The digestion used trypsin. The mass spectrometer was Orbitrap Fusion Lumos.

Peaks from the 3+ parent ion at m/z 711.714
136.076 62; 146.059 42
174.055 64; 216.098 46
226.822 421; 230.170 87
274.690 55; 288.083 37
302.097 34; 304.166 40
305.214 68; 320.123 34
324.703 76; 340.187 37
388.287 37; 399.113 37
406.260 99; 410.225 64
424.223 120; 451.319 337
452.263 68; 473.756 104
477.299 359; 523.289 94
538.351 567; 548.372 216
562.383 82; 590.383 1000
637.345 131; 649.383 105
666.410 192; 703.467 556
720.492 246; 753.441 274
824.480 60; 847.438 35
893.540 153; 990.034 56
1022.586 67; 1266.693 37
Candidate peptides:
- [TMTpro]-TAIIW[Trp->Kynurenin]EGDDASQSK[TMTpro] (strong, 90%)
Molecular formula: C80[13C]14H151N19[15N]4O32
Calculated mass: 2132.1247 Da
Matched intensity: 67%
Precursor neutral mass: 2132.120 Da
Order not shown by the fragments: G7-D9
Fragment assignments:
int. SQ 216.10
int. GDD 288.08
int. EGD 302.10
int. IW[Trp->Kynurenin] 304.17
intact tag 305.21
int. W[Trp->Kynurenin]E 320.12
y3-H2O++ 324.70
b1 406.26
y1 451.32
b2 477.30
y2 538.35
a3 562.38
b3 590.38
y3-NH3 649.38
y3 666.41
b4 703.47
y4 753.44
y5 824.48
b5 893.54
b6 1022.59